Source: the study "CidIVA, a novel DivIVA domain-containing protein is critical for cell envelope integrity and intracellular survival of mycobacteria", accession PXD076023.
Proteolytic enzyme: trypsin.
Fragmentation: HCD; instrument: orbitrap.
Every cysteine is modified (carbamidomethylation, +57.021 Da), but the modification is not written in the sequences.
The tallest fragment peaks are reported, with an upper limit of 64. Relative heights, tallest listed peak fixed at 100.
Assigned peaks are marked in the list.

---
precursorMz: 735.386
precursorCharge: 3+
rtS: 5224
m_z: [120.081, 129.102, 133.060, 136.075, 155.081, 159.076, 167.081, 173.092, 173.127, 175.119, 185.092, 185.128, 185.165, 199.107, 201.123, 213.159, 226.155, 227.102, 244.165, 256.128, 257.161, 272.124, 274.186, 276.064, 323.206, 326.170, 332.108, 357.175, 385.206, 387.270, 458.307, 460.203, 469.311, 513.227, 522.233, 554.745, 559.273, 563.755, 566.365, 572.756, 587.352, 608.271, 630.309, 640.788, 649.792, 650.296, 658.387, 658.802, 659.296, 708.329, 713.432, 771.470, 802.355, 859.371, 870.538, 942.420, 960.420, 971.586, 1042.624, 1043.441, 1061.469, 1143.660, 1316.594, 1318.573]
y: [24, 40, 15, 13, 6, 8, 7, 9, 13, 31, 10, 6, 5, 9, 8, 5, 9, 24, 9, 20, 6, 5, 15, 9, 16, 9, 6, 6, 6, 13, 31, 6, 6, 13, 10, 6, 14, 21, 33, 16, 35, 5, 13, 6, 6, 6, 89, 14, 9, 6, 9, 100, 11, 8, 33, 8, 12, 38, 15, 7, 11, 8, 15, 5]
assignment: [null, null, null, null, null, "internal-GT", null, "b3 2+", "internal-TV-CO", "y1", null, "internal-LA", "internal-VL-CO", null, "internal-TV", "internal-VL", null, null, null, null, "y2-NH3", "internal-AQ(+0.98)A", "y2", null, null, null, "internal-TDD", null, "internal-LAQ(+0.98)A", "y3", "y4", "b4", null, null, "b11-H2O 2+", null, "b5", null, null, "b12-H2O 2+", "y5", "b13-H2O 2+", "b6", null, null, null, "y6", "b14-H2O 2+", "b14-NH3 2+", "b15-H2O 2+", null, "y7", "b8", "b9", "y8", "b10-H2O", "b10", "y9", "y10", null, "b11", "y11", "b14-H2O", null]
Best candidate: KTDDVAGDGTTTATVLAQ(+0.98)ALVR
Chance of being right: 99%
Elemental formula: C92H158N26O36
Cleavages seen: 18 of 21